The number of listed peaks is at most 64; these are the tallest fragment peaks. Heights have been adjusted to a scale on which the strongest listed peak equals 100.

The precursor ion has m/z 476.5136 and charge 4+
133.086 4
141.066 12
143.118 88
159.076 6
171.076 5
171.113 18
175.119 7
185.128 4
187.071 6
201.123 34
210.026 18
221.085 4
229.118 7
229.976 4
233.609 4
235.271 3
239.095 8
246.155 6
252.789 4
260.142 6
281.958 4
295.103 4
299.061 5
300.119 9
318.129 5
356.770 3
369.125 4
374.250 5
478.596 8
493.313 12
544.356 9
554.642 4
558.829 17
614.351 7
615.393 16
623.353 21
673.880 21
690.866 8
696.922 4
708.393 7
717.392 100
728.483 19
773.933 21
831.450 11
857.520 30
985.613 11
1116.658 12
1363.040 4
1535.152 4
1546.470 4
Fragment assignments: [(143.12, "a2"), (159.08, "AD-CO internal"), (171.11, "b2"), (175.12, "y1"), (185.13, "LA internal"), (187.07, "AD internal"), (201.12, "IS internal"), (229.12, "DI internal"), (246.16, "y2"), (260.14, "MK internal"), (300.12, "STE-H2O internal"), (318.13, "STE internal"), (374.25, "y3"), (478.60, "y12^3"), (493.31, "y8^2"), (544.36, "y4"), (554.64, "y14^3"), (558.83, "y9^2"), (614.35, "y10-H2O^2"), (615.39, "y5"), (623.35, "y10^2"), (673.88, "y11^2"), (708.39, "y12-H2O^2"), (717.39, "y12^2"), (728.48, "y6"), (773.93, "y13^2"), (831.45, "y14^2"), (857.52, "y7"), (985.61, "y8"), (1116.66, "y9")]
Match: GLADISTEMKELAK[Acetyl]KAR - probable; else GLADISTEMKELAKK[Acetyl]AR - outside chance
Same sequence; the site is what is uncertain.
PTMs: acetylation on K14; Formula: C81H143N23O27S; Theoretical neutral mass: 1902.0244 Da; Cleavages seen: 15 of 16; Measured neutral mass: 1902.025 Da; Residues whose order the peaks leave open: G1-L2

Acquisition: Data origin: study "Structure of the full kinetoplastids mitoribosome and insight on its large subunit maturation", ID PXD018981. The study's record names Leishmania tarentolae and Trypanosoma cruzi cruzi. Proteins precipitated in cold ammonium acetate/methanol, digested with trypsin, analysed by nanoLC-MS/MS on a Q Exactive Plus with EASY-nanoLC 1000, label-free.